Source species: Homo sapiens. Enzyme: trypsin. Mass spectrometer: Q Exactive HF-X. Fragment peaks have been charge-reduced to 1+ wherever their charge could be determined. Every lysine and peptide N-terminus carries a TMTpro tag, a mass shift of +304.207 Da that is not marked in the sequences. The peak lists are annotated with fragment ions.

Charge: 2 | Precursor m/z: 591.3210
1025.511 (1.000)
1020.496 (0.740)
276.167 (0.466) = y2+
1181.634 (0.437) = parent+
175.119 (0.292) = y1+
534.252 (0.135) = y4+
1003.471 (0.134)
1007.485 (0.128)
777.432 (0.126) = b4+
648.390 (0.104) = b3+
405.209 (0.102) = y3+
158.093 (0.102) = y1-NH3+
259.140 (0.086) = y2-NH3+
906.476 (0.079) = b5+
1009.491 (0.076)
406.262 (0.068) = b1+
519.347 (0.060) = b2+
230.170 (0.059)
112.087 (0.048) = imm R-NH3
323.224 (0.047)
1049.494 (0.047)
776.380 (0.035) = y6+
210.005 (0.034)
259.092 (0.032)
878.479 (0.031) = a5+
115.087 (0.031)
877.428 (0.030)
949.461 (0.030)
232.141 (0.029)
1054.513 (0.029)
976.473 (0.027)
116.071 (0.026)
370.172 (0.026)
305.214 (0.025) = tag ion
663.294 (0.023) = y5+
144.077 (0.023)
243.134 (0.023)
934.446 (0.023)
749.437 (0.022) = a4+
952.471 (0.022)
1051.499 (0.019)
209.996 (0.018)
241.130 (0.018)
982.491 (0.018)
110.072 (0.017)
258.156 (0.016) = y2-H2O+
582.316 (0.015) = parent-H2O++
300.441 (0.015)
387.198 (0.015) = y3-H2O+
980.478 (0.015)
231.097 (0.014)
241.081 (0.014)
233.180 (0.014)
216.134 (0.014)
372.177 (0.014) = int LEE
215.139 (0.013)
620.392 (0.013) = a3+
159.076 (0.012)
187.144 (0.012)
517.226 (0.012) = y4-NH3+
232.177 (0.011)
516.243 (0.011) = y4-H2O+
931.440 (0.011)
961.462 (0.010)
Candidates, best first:
1) TLEEETR | 99%
PTMs: only the fixed ones | Formula: C43[13C]7H85N11[15N]2O19 | Theoretical neutral mass: 1180.6260 Da | Precursor mass error: +1.2 ppm | Explained intensity: 45%